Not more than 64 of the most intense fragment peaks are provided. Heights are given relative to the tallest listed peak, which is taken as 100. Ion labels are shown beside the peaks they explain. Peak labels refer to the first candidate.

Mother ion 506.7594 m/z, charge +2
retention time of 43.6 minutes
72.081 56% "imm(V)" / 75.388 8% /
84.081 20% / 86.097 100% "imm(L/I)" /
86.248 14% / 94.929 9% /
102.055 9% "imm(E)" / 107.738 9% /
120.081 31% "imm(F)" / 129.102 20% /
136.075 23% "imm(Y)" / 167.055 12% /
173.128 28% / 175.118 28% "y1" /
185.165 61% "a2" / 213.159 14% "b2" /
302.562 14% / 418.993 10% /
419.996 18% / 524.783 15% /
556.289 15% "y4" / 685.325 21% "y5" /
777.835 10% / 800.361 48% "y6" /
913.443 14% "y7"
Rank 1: VLDEFYAR (0.99)
Elemental formula: C47H69N11O14 | Calculated monoisotopic mass: 1011.5025 Da | Mass error: +1.7 ppm | Matched intensity: 69% | Backbone bonds with an ion: 5 of 7 | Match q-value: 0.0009

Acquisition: Organism: Aspergillus brasiliensis CBS 101740. Conditions of this sample: strain: CBS 101740; material: conidia; treatment: pulsed light; dose: 1.24 J/cm2. Cleavage enzyme: trypsin. Instrument: Q Exactive HF.